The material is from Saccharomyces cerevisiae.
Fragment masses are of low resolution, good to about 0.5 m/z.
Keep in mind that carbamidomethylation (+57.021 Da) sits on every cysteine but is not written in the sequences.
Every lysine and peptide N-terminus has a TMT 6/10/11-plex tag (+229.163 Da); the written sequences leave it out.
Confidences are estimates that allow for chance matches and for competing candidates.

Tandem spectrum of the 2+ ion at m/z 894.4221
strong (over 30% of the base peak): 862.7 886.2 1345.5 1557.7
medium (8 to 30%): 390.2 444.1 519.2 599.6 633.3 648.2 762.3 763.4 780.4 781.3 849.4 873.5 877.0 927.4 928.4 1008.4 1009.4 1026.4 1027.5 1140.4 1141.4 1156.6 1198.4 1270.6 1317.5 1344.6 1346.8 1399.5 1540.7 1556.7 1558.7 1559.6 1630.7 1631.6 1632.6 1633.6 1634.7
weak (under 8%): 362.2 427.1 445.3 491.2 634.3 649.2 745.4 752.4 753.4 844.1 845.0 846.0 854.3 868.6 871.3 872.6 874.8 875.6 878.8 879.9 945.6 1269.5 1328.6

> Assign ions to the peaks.
mz,ion
362.2,a(1)
390.2,b(1)
427.1,y(4)-NH3
444.1,y(4)
491.2,a(2)
519.2,b(2)
633.3,b(3)
634.3,b(3) M+1
648.2,y(6)
649.2,y(6) M+1
745.4,y(7)-NH3
752.4,a(4)
762.3,y(7) or b(4)-H2O
780.4,b(4)
781.3,b(4) M+1
927.4,b(5)
1008.4,y(9)
1009.4,b(6)-NH3
1026.4,b(6)
1140.4,b(7)
1269.5,y(11)
1344.6,b(9)
1556.7,b(11)

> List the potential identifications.
CENFFVNGFPDGR
ID confidence: very strong

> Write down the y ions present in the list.
y4, y6, y9 and y11.

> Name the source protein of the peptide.
U3 small nucleolar RNA-associated protein 9 (UTP9, P38882), residues 98 to 110.